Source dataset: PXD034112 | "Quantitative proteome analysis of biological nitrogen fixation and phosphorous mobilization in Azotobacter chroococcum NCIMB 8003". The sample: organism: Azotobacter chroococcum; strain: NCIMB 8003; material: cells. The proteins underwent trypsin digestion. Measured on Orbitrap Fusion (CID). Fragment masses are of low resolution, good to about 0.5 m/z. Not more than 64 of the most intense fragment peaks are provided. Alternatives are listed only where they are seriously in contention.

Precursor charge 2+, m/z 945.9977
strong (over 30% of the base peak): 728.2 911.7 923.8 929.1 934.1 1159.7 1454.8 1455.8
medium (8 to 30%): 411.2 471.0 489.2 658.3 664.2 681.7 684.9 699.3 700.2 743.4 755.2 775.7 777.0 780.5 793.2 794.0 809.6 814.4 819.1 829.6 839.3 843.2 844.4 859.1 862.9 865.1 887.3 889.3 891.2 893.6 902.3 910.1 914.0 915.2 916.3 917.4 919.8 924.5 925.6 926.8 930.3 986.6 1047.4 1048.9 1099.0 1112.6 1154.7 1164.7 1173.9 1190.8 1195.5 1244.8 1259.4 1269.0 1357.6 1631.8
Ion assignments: 844.4 -> y7, 986.6 -> y9 +AA, 1244.8 -> y11 +EE, 1357.6 -> y12 +I, 1454.8 -> y13 +P, 728.2 -> y13²⁺, 1047.4 -> b10, 1631.8 -> b15, 699.3 -> y6-NH3, 887.3 -> b8-H2O
First choice: YAAMPIEEAAKQEQALK (high)
PTMs: none
Mass error: +13.3 ppm
Explained intensity: 20%
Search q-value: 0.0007
Measured neutral mass: 1889.981 Da
Order not fixed by the main ion series: Y1-M4, K11-A15, L16-K17